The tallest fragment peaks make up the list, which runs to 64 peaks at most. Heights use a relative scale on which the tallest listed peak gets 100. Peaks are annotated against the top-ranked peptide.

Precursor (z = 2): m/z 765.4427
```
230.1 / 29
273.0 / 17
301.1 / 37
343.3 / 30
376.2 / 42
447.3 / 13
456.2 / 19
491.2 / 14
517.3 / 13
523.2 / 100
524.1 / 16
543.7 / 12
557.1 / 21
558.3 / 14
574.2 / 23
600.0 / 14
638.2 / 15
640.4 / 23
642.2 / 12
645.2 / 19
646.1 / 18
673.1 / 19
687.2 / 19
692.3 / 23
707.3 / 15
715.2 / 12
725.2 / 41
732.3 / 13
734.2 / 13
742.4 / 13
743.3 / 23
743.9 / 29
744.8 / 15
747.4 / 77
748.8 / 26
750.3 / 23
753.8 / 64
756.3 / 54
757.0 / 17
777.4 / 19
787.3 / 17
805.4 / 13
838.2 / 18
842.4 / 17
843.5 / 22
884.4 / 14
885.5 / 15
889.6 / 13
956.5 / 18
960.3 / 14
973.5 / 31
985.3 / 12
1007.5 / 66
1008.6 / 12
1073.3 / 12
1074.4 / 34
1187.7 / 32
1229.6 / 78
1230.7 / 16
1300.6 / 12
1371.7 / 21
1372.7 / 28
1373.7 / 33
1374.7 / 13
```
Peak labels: 301.1 -> b1, 376.2 -> y1, 517.3 -> a3, 523.2 -> y2, 524.1 -> y2 iso1, 638.2 -> y3, 692.3 -> b4, 707.3 -> y4-H2O, 725.2 -> y4, 756.3 -> prec-H2O^2+, 777.4 -> a5, 787.3 -> b5-H2O, 805.4 -> b5, 1007.5 -> b7, 1008.6 -> b7 iso1, 1229.6 -> y8, 1230.7 -> y8 iso1
Best match: (tmt)-APFFLSDFK(tmt)
Est. probability: 99%
Other candidates: -
PTMs: a TMT 6/10/11-plex tag on the N-terminus and a TMT 6/10/11-plex tag on K9
Precursor mass error: +0.8 ppm
Bond coverage: 6 of 8
Protein match: Sodium bicarbonate cotransporter 3 (SLC4A7, Q9Y6M7)
Position in protein: 593-601

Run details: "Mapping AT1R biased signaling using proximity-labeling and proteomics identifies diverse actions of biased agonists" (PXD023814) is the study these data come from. Sample organism: Homo sapiens. Experimental condition: material: cells (streptavidin-enriched proximity-labeled proteins); genotype: doxycycline-inducible AT1R-APEX overexpression; extract: biotin-streptavidin enrichment; method: TMT multiplexed labeling, Orbitrap. The peptides result from digestion with trypsin. The technique used to fragment the peptides was CID. The fragment scans are low resolution (about ±0.5 m/z).